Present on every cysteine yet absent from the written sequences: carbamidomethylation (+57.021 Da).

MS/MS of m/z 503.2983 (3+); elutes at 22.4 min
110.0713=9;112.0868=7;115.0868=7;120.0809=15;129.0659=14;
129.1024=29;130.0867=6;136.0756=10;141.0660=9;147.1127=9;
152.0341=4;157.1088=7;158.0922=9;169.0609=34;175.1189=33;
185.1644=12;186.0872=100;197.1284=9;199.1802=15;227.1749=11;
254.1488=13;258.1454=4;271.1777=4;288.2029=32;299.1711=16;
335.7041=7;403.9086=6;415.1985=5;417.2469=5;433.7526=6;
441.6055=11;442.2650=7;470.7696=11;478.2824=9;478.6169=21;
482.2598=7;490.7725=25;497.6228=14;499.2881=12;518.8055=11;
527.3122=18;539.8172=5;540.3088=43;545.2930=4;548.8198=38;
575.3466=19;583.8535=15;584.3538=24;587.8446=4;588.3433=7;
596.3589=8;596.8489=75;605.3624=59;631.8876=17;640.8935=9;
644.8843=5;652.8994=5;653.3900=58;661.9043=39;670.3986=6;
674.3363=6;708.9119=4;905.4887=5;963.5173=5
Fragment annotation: 175.1189 y1 +R, 288.2029 y2 +L, 417.2469 y3 +E, 670.3986 y5 +PR, 335.7041 y5(2+), 442.2650 y7(2+) +GR, 499.2881 y8(2+) +N, 548.8198 y9(2+) +V, 605.3624 y10(2+) +L, 403.9086 y10(3+), 661.9043 y11(2+) +I, 441.6055 y11(3+), 186.0872 b2 +GQ, 299.1711 b3 +I, 157.1088 y1-H2O, 433.7526 y7-NH3(2+), 490.7725 y8-NH3(2+), 539.8172 y9-H2O(2+), 540.3088 y9-NH3(2+), 596.3589 y10-H2O(2+), 596.8489 y10-NH3(2+), 652.8994 y11-H2O(2+), 653.3900 y11-NH3(2+), 169.0609 b2-NH3, 158.0922 a2, 271.1777 a3, 497.6228 precursor-NH3(3+), 199.1802 IL-CO internal, 227.1749 IL internal, 112.0868 imm. R-NH3
Rank 1: GQILVNGRPRELR
Estimated confidence: very high
Next best: -
Intensity explained: 66%
Bonds covered: 9 of 12
Observed mass: 1506.873 Da

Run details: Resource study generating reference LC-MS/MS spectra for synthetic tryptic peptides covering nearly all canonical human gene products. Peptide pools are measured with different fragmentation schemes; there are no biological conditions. These are HCD spectra. No biological sample was used; the peptides were synthesised.